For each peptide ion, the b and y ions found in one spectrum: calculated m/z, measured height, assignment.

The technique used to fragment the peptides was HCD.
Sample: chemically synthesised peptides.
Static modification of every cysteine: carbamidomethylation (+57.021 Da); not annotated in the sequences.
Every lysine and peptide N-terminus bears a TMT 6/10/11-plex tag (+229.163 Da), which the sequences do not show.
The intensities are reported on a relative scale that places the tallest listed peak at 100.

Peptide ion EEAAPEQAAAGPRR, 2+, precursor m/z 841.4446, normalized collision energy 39
- (175.119 : 100.0) y1
- (331.220 : 14.0) y2
- (359.213 : 32.0) b1
- (428.273 : 4.0) y3
- (488.255 : 46.0) b2
- (526.783 : 8.0) y10 2+
- (556.331 : 3.0) y5
- (559.292 : 49.0) b3
- (597.821 : 15.0) y12 2+
- (627.369 : 4.0) y6
- (630.330 : 71.0) b4
- (662.342 : 13.0) y13 2+
- (754.389 : 41.0) b13 2+
- (826.464 : 9.0) y8
- (856.425 : 10.0) b6
- (984.484 : 8.0) b7
- (1052.560 : 17.0) y10
- (1055.521 : 9.0) b8
- (1123.597 : 6.0) y11
- (1126.558 : 7.0) b9
- (1194.634 : 4.0) y12
- (1197.595 : 6.0) b10
- (1254.616 : 5.0) b11
- (1507.770 : 13.0) b13

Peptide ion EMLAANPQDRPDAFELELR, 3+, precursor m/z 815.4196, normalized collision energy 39
- (175.119 : 60.0) y1
- (288.203 : 100.0) y2
- (359.213 : 47.0) b1
- (417.246 : 5.0) y3
- (490.253 : 43.0) b2
- (530.330 : 26.0) y4
- (603.337 : 37.0) b3
- (623.333 : 39.0) y10 2+
- (659.372 : 6.0) y5
- (674.374 : 45.0) b4
- (678.351 : 13.0) b10 2+
- (745.412 : 41.0) b5
- (784.390 : 43.0) b12 2+
- (793.402 : 14.0) y13 2+
- (806.441 : 9.0) y6
- (819.909 : 7.0) b13 2+
- (850.424 : 4.0) y14 2+
- (859.455 : 43.0) b6
- (877.478 : 59.0) y7
- (885.942 : 5.0) y15 2+
- (893.443 : 12.0) b14 2+
- (921.461 : 9.0) y16 2+
- (957.964 : 38.0) b15 2+
- (978.003 : 8.0) y17 2+
- (992.505 : 7.0) y8
- (1014.507 : 13.0) b16 2+
- (1043.523 : 13.0) y18 2+
- (1079.028 : 26.0) b17 2+
- (1089.557 : 33.0) y9
- (1135.570 : 5.0) b18 2+
- (1199.593 : 9.0) b9
- (1245.659 : 5.0) y10

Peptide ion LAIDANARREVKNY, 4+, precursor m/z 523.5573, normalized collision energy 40
- (182.081 : 9.0) y1
- (296.124 : 3.0) y2
- (343.254 : 30.0) b1
- (404.245 : 3.0) b9 3+
- (414.291 : 76.0) b2
- (422.249 : 3.0) y8 3+
- (447.260 : 3.0) b10 3+
- (460.263 : 1.0) y9 3+
- (483.942 : 100.0) y10 3+
- (519.301 : 8.0) y6 2+
- (522.285 : 1.0) y11 3+
- (527.375 : 21.0) b3
- (527.814 : 1.0) b8 2+
- (559.979 : 1.0) y12 3+
- (583.658 : 9.0) y13 3+
- (597.351 : 2.0) y7 2+
- (599.368 : 2.0) b12 3+
- (605.865 : 1.0) b9 2+
- (642.402 : 76.0) b4
- (653.382 : 8.0) y3
- (689.891 : 1.0) y9 2+
- (713.440 : 5.0) b5
- (719.920 : 2.0) b11 2+
- (725.410 : 4.0) y10 2+
- (752.450 : 3.0) y4
- (782.923 : 3.0) y11 2+
- (827.482 : 1.0) b6
- (839.465 : 2.0) y12 2+
- (874.984 : 3.0) y13 2+
- (881.493 : 3.0) y5